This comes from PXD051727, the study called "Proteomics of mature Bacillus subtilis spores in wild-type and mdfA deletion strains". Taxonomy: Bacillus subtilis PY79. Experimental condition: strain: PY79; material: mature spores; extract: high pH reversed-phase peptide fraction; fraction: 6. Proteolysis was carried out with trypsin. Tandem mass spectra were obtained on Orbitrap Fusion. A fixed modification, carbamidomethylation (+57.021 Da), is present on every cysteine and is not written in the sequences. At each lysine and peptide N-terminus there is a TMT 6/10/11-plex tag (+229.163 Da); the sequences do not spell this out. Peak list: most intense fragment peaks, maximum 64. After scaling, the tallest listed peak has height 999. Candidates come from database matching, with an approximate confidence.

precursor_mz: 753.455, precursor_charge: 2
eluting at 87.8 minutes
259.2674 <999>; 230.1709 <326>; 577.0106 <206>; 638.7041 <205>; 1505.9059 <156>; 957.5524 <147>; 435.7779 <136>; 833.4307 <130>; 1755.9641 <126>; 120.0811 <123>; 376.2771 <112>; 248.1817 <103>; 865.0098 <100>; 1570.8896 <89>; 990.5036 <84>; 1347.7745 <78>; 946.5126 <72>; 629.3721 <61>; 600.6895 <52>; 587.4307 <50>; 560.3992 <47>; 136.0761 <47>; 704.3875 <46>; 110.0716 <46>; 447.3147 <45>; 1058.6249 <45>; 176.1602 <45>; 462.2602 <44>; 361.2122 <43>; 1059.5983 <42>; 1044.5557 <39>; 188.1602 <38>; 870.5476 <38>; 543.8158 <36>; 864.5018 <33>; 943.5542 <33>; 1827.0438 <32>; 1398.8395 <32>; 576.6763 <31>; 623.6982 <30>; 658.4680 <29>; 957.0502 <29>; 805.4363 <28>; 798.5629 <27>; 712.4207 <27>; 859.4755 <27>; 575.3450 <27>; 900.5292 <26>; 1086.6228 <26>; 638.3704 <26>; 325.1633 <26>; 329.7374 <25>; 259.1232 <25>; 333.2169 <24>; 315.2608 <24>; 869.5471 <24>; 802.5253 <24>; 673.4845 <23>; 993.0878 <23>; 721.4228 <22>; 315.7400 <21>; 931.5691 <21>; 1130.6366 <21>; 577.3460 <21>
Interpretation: MTLEEILAK [firm, 99%]
Mods: only the fixed ones; Chemical formula: C62[13C]8H122N12[15N]2O19S; Monoisotopic mass: 1504.8940 Da; Explained intensity: 26%; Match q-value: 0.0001; Order not shown by the fragments: none
Peak assignments: 230.1709 is tag ion | 333.2169 is a1 | 361.2122 is b1 | 376.2771 is y1 | 447.3147 is y2 | 462.2602 is b2 | 560.3992 is y3 | 575.3450 is b3 | 673.4845 is y4 | 704.3875 is b4 | 802.5253 is y5 | 805.4363 is a5 | 833.4307 is b5 | 931.5691 is y6 | 946.5126 is b6 | 1059.5983 is b7 | 1130.6366 is b8 | 1505.9059 is prec